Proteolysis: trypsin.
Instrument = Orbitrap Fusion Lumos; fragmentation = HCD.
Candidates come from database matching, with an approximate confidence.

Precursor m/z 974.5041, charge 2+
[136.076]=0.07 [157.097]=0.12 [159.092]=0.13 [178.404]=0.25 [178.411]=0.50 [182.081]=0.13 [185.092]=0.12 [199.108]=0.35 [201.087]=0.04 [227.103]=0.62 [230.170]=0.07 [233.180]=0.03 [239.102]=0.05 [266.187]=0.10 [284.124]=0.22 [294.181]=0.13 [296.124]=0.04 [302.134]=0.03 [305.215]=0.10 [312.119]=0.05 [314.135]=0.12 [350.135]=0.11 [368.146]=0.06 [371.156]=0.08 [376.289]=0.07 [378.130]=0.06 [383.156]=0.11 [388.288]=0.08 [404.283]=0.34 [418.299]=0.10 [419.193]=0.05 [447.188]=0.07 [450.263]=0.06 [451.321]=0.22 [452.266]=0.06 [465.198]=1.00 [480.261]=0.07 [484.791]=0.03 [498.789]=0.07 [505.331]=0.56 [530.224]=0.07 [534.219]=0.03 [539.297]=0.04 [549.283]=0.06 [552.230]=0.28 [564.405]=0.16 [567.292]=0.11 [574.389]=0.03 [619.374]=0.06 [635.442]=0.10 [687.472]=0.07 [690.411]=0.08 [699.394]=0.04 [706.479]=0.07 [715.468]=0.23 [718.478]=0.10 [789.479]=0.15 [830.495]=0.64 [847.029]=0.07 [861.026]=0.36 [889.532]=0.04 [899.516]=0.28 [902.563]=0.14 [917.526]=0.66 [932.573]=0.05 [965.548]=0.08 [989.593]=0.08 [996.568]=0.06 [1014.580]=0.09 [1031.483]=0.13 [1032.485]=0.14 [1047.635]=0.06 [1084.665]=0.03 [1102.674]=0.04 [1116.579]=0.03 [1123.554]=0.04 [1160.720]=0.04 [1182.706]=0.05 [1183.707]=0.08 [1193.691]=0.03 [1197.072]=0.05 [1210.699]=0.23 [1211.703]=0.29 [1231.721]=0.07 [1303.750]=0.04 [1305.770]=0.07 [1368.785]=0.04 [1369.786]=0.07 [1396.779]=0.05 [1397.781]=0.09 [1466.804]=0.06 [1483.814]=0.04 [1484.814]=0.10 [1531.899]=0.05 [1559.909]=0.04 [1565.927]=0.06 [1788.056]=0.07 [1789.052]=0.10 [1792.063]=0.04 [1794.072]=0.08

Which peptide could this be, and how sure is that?
[TMTpro]-VTPIDSPPVWSPEGY
Confidence: 0.99

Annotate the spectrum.
182.081 is y1, 239.102 is y2, 368.146 is y3, 465.198 is y4, 552.230 is y5, 1031.483 is y9, 404.283 is b1, 505.331 is b2, 715.468 is b4, 830.495 is b5, 917.526 is b6, 1014.580 is b7, 1210.699 is b9, 1396.779 is b10, 1483.814 is b11, 350.135 is y3-18, 447.188 is y4-18, 534.219 is y5-18, 899.516 is b6-18, 996.568 is b7-18, 376.289 is a1, 574.389 is a3, 687.472 is a4, 889.532 is a6, 1182.706 is a9, 1368.785 is a10, 157.097 is internal-SP-28, 185.092 is internal-SP, 199.108 is internal-TP, 227.103 is internal-PE, 284.124 is internal-PEG, 294.181 is internal-PPV, 296.124 is internal-SPE-18, 314.135 is internal-SPE, 371.156 is internal-SPEG, 480.261 is internal-PPVW, 567.292 is internal-PPVWS, 136.076 is imm(Y), 159.092 is imm(W), 305.215 is cleaved tag, 1032.485 is y9 isotope, 1211.703 is b9 isotope, 1397.781 is b10 isotope